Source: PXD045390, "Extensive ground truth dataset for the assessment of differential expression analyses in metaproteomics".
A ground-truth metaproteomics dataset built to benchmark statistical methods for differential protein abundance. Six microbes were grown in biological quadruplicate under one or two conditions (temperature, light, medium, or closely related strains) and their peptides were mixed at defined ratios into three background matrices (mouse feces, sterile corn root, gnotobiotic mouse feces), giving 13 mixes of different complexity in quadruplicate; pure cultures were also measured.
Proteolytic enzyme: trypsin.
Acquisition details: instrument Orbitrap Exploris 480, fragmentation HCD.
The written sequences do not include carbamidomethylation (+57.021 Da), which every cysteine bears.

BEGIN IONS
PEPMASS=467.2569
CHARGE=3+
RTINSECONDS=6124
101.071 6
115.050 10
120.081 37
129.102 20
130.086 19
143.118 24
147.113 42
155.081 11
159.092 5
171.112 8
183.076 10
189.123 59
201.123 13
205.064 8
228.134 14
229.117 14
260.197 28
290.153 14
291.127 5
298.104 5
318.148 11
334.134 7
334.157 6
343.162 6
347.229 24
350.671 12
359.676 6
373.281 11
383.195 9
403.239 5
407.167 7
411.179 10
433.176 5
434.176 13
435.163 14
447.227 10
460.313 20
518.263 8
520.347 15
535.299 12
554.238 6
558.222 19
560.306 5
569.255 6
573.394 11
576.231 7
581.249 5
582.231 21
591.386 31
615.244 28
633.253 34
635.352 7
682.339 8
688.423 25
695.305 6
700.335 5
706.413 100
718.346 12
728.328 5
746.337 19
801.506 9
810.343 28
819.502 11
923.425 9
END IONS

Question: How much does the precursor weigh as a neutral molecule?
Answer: 1398.749 Da = 3 × (m/z − 1.00728).

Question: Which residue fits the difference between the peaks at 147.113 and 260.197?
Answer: The step is 113.084; leucine or isoleucine (L/I) has residue mass 113.084 and matches it.

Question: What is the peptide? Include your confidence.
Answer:
- QADHFIDLLSLK: 99%

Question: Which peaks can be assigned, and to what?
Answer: a1 (101.071), imm. F (120.081), y1-H2O (129.102), y1-NH3 (130.086), y1 (147.113), b2-NH3 (183.076), y2 (260.197), b5-H2O²⁺ (291.127), b3-NH3 (298.104), y3 (347.229), b4-H2O (434.176), b4-NH3 (435.163), y4 (460.313), b9-H2O²⁺ (518.263), y5 (573.394), b5-H2O (581.249), b5-NH3 (582.231), y6 (688.423), y7 (801.506), b7-NH3 (810.343), b8-NH3 (923.425)
Apparently also in the isolation window: GGLDAFLLK (2+), giving b2 (115.050), b3 (228.134), b4 (343.162), y3 (373.281), y4 (520.347), y5 (591.386), y6 (706.413), y7 (819.502)